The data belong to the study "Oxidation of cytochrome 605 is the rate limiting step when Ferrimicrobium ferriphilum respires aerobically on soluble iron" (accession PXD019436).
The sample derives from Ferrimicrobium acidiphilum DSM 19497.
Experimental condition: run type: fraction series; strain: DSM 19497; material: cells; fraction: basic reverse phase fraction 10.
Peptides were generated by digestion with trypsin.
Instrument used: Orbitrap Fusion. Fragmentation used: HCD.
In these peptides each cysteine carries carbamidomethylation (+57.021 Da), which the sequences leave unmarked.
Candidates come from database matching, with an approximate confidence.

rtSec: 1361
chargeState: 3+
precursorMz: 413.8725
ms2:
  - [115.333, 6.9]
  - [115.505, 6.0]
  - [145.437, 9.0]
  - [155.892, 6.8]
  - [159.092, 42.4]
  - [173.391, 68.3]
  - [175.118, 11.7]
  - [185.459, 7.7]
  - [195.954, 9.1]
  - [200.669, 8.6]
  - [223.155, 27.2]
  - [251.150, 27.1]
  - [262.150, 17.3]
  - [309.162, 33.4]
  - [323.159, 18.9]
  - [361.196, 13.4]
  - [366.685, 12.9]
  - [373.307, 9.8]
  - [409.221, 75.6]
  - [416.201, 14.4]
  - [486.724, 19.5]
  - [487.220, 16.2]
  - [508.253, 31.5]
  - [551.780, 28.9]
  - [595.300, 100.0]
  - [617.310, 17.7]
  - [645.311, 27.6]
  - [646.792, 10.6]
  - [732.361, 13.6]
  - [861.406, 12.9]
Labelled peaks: y4+ at 595.300, y3+ at 409.221, imm(W) at 159.092, b4+ at 508.253, y8++ at 551.780, b5+ at 645.311, a2+ at 223.155, b2+ at 251.150, y7-NH3++ at 486.724, b5++ at 323.159, y2+ at 262.150, b6++ at 416.201, y5+ at 732.361, b3-H2O+ at 361.196, y5++ at 366.685, y6+ at 861.406, y1+ at 175.118
Candidates:
1. HLQEHWFSR: near certain
Modified residues: none
Formula: C57H78N18O14
Observed mass: 1238.596 Da